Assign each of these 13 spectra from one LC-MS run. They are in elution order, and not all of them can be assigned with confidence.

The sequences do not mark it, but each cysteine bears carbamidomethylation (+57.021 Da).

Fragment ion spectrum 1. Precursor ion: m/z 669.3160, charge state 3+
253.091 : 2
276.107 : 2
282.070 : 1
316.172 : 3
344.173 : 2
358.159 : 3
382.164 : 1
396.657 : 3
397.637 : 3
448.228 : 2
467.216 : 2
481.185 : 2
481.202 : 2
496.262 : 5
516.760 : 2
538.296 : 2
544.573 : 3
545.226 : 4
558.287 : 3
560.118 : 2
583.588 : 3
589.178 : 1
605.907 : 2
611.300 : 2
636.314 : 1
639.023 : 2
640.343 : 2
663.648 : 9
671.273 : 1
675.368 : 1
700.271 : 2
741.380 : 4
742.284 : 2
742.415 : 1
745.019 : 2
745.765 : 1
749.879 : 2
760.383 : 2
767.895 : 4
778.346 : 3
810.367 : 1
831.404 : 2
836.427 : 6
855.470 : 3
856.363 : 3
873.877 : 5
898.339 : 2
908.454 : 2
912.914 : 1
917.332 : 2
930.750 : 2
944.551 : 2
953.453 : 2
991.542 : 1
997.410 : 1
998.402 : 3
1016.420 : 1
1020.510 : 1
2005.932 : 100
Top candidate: SSCHDLESVHLTHNEIK, 90%
PTMs: only the fixed ones
Monoisotopic mass: 2004.9323 Da
Peak assignments: 496.262 = y8^2, 611.300 = y15^3, 640.343 = y5, 663.648 = parent-NH3^3, 700.271 = b6, 741.380 = y6, 767.895 = y13^2, 836.427 = y14^2, 873.877 = b15^2, 898.339 = b8-H2O, 991.542 = y8, 997.410 = b9-H2O, 2005.932 = parent

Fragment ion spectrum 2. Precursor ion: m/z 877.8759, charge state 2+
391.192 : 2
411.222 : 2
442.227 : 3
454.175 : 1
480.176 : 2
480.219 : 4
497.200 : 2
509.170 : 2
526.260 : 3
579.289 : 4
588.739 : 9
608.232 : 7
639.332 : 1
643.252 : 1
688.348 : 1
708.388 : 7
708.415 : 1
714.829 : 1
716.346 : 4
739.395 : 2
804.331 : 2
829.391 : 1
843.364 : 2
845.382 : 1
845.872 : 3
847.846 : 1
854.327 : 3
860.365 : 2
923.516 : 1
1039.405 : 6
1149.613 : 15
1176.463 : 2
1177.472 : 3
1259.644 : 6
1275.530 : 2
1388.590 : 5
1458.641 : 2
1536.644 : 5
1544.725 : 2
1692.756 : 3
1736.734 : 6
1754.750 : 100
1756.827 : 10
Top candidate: AFFNVHGQTSCDSER, 90%
PTMs: only the fixed ones
Monoisotopic mass: 1753.7478 Da
Peak assignments: 391.192 = y3, 480.219 = b4, 579.289 = b5, 588.739 = y10^2, 688.348 = a6, 716.346 = b6, 854.327 = y7, 1039.405 = y9, 1176.463 = y10, 1275.530 = y11, 1536.644 = y13, 1754.750 = parent

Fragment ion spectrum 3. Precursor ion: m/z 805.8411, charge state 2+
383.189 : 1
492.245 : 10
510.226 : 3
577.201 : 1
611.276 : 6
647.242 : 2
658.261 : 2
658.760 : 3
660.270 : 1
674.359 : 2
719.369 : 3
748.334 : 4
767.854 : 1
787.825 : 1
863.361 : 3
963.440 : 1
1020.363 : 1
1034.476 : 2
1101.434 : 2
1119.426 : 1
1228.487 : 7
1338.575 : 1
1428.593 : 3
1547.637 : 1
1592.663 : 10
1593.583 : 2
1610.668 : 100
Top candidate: GM(+15.99)GWEADEGAVPM(+15.99)TK, 90%
PTMs: oxidation on M2 and oxidation on M13
Monoisotopic mass: 1609.6752 Da
Peak assignments: 492.245 = y4, 577.201 = b5, 719.369 = y7, 963.440 = y9, 1020.363 = b10, 1034.476 = y10, 1101.434 = b11-H2O, 1119.426 = b11, 1610.668 = parent

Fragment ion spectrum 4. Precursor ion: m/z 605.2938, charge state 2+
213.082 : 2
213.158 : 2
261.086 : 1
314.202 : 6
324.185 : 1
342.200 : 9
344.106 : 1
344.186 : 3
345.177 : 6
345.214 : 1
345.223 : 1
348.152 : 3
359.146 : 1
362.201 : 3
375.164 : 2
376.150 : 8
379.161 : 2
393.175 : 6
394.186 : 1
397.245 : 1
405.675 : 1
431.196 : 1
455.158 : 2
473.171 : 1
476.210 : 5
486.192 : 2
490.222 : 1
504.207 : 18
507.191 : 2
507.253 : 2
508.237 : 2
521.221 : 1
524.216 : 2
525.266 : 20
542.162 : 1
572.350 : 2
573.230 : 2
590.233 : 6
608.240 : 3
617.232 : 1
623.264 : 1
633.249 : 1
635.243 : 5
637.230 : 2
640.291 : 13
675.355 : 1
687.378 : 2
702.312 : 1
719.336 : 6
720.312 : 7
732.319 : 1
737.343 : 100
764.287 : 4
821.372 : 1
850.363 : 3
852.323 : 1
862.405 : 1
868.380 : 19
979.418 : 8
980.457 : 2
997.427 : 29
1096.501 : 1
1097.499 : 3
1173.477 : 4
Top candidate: LVEMPDYQSK, 99%
PTMs: none
Monoisotopic mass: 1208.5747 Da
Peak assignments: 213.158 = b2, 314.202 = a3, 324.185 = b3-H2O, 342.200 = b3, 344.186 = y3-H2O, 345.177 = y3-NH3, 362.201 = y3, 376.150 = PDY internal, 379.161 = YQS internal, 473.171 = EMPD internal, 504.207 = PDYQ internal, 507.191 = MPDY internal, 507.253 = y4-H2O, 508.237 = y4-NH3, 525.266 = y4, 623.264 = y5-NH3, 640.291 = y5, 719.336 = y6-H2O, 720.312 = y6-NH3, 737.343 = y6, 850.363 = y7-H2O, 868.380 = y7, 979.418 = y8-H2O, 997.427 = y8, 1096.501 = y9

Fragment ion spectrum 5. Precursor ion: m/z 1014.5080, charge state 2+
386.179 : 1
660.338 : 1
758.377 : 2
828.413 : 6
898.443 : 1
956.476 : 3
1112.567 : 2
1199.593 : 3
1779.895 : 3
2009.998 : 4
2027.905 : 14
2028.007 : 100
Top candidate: TFHLTSAASGVGAPASGPGSAGK, 90%
PTMs: none
Monoisotopic mass: 2027.0072 Da
Peak assignments: 386.179 = b3, 660.338 = y8, 758.377 = b7, 828.413 = y10, 898.443 = b9-H2O, 956.476 = y12, 1112.567 = y14, 1199.593 = y15, 1779.895 = y21, 2028.007 = parent

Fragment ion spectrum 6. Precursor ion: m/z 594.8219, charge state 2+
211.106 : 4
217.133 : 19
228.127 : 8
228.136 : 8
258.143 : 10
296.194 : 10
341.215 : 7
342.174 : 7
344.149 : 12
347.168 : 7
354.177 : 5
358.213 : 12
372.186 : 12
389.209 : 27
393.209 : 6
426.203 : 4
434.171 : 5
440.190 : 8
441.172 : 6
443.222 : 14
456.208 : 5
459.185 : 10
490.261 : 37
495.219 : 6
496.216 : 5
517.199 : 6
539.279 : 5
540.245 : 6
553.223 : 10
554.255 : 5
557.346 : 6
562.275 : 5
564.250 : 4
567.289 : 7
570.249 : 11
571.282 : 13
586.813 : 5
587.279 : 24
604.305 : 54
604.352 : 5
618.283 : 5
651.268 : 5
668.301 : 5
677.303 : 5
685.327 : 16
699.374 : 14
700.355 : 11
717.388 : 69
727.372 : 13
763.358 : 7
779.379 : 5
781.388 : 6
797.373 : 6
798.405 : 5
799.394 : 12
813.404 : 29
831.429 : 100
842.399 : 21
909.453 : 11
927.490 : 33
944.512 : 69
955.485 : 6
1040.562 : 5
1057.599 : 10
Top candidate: MLLNLNTNQK, 99%
PTMs: none
Monoisotopic mass: 1187.6332 Da
Peak assignments: 217.133 = a2, 228.136 = LN internal, 258.143 = y2-NH3, 341.215 = LLN internal, 342.174 = NLN internal, 358.213 = b3, 372.186 = y3-NH3, 389.209 = y3, 443.222 = NLNT internal, 490.261 = y4, 587.279 = y5-NH3, 604.305 = y5, 699.374 = b6, 700.355 = y6-NH3, 717.388 = y6, 831.429 = y7, 927.490 = y8-NH3, 944.512 = y8, 1040.562 = y9-NH3, 1057.599 = y9

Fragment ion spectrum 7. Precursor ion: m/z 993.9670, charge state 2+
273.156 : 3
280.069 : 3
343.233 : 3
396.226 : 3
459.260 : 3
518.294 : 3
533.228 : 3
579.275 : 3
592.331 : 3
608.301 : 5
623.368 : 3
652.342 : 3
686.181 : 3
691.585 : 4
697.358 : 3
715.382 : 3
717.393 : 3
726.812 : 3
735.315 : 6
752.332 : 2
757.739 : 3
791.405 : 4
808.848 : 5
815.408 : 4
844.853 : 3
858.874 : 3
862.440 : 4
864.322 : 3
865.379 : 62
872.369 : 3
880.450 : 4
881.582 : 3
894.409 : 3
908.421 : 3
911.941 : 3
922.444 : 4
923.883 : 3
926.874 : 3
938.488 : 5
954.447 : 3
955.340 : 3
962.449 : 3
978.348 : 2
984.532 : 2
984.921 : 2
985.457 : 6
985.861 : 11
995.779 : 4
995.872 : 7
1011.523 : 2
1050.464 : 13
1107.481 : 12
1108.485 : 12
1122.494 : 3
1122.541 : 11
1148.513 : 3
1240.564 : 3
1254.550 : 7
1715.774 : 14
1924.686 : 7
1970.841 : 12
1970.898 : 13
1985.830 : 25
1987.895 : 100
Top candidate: SIAVFSQFGGQPCTGSSTR, 90%
PTMs: only the fixed ones
Monoisotopic mass: 1985.9265 Da
Protein match: Complement component C7 (c7a, A0A8C1NBN7)
Peak assignments: 518.294 = b5, 608.301 = y6, 715.382 = b7-H2O, 726.812 = y14-NH3^2, 735.315 = y14^2, 808.848 = y15^2, 862.440 = b8-H2O, 865.379 = y8, 880.450 = b8, 985.457 = parent-NH3^2, 1050.464 = y10, 1107.481 = y11, 1108.485 = y11 isotope, 1122.541 = b11, 1254.550 = y12, 1715.774 = y16

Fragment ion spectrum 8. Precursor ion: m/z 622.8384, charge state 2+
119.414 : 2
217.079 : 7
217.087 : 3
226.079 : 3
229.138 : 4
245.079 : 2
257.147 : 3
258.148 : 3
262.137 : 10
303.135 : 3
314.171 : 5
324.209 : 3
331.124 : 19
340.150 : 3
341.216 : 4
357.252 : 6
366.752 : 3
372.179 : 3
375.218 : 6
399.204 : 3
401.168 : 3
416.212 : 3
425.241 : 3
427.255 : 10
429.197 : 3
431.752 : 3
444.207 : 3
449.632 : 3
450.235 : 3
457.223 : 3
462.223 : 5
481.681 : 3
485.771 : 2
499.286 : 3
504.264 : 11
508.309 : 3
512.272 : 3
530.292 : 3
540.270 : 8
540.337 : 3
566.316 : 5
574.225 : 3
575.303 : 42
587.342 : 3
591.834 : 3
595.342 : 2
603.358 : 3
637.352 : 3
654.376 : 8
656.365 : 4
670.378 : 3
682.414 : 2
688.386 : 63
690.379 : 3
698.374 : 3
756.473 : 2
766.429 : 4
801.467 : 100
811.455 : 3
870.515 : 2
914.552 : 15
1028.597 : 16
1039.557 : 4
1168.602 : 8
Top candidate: SENILIAEIDK, 99%
PTMs: none
Monoisotopic mass: 1243.6660 Da
Peak assignments: 217.079 = b2, 262.137 = y2, 314.171 = IAE internal, 331.124 = b3, 341.216 = NIL internal, 375.218 = y3, 416.212 = a4, 427.255 = LIAE internal, 429.197 = AEID internal, 444.207 = b4, 504.264 = y4, 540.270 = b5-NH3, 575.303 = y5, 670.378 = b6, 688.386 = y6, 801.467 = y7, 914.552 = y8, 1028.597 = y9

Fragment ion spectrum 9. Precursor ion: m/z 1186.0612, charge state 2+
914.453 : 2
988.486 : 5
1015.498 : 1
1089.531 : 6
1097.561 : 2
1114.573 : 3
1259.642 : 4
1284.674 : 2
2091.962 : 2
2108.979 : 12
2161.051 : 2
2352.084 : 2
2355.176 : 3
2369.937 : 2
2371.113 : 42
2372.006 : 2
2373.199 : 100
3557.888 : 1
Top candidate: YVPLDQM(+15.99)YSLVVVEDNSNNR, 60%; another sequence or form, 40%
Peak assignments: 2091.962 = y18-NH3, 2108.979 = y18, 2371.113 = parent

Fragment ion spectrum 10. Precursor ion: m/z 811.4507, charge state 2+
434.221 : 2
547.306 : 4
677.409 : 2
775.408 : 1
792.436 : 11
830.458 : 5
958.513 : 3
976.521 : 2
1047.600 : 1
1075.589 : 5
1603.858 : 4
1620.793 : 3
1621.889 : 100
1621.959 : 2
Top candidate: RFIFIDPSVLESAK, 90%
PTMs: none
Monoisotopic mass: 1620.8875 Da
Peak assignments: 434.221 = y4, 547.306 = y5, 677.409 = b5, 775.408 = b6-NH3, 792.436 = b6, 830.458 = y8, 958.513 = b8-H2O, 976.521 = b8, 1047.600 = a9, 1075.589 = b9, 1621.889 = parent

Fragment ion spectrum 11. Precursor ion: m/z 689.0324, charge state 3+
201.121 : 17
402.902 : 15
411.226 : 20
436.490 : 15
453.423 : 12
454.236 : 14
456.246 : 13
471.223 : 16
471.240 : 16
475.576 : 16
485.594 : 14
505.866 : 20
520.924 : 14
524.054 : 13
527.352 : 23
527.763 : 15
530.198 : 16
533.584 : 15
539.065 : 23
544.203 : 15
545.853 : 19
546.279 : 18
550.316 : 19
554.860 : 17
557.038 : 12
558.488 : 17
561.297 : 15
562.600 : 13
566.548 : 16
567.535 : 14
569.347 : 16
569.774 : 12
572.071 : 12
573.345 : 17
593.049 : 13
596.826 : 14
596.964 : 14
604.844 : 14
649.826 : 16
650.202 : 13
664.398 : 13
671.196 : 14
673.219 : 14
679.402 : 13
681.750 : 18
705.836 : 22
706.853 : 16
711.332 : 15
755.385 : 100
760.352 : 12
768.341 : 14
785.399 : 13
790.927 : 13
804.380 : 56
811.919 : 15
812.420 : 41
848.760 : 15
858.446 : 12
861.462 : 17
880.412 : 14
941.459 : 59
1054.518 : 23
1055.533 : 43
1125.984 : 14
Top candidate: LTDIIVNEILHGADGTDIR, 90%
PTMs: none
Monoisotopic mass: 2064.0851 Da
Peak assignments: 456.246 = IVNE internal, 471.223 = y9^2, 527.763 = y10^2, 561.297 = y5, 705.836 = y13^2, 755.385 = y14^2, 804.380 = y8, 811.919 = y15^2, 1054.518 = y10

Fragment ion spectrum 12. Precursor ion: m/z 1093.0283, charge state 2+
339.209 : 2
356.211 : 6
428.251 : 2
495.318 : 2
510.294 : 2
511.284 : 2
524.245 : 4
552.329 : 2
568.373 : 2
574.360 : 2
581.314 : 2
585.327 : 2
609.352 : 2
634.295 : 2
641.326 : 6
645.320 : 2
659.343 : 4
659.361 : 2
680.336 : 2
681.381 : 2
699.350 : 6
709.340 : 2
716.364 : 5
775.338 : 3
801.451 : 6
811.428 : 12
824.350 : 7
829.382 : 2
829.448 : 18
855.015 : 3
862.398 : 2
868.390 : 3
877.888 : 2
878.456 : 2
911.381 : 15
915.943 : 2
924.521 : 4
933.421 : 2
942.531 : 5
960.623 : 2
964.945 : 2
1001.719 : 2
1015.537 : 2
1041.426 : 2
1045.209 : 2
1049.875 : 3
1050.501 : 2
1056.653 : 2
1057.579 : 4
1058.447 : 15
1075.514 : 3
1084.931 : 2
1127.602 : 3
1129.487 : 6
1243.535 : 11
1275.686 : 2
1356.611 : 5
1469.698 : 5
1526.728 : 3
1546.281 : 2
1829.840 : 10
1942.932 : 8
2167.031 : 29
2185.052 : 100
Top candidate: EILATMGIINAFSDNADFSR, 99%
PTMs: none
Monoisotopic mass: 2184.0521 Da
Peak assignments: 510.294 = b5-H2O, 524.245 = y4, 641.326 = b6-H2O, 659.343 = b6, 716.364 = b7, 801.451 = a8, 811.428 = b8-H2O, 824.350 = y7, 829.382 = y15^2, 829.448 = b8, 911.381 = y8, 924.521 = b9-H2O, 942.531 = b9, 1041.426 = y9-NH3, 1058.447 = y9, 1127.602 = b11, 1129.487 = y10, 1243.535 = y11, 1356.611 = y12, 1469.698 = y13, 1526.728 = y14, 1829.840 = y17, 1942.932 = y18, 2185.052 = parent

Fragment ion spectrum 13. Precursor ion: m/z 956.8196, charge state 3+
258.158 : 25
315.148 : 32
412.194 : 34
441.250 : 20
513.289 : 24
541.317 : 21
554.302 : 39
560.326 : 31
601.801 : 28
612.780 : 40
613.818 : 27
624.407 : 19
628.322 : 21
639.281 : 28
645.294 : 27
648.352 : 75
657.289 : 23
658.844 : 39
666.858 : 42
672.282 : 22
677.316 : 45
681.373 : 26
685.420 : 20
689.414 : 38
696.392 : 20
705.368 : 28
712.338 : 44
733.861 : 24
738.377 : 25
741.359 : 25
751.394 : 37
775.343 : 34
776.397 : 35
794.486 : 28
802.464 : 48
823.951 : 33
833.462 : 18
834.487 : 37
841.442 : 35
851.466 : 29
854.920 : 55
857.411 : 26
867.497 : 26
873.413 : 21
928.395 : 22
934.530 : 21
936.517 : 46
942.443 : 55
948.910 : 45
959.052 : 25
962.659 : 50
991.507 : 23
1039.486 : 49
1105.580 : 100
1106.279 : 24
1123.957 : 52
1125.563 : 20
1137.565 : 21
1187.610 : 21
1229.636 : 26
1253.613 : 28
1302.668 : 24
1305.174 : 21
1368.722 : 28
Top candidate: TYFPETWIWQLAQVGNTGSTQVTLK, 90%
PTMs: none
Monoisotopic mass: 2867.4494 Da
Peak assignments: 412.194 = b3, 666.858 = y13^2, 689.414 = y6, 833.462 = y8, 934.530 = y9, 1105.580 = y11, 1187.610 = y12-NH3, 1302.668 = y23^2

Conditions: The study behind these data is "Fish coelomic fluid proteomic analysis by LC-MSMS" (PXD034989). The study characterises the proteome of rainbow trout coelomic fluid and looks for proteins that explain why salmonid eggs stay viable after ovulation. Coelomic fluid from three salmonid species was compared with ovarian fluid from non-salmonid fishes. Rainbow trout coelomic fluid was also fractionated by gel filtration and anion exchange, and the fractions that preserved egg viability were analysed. enzyme=trypsin. Run on timsTOF Pro.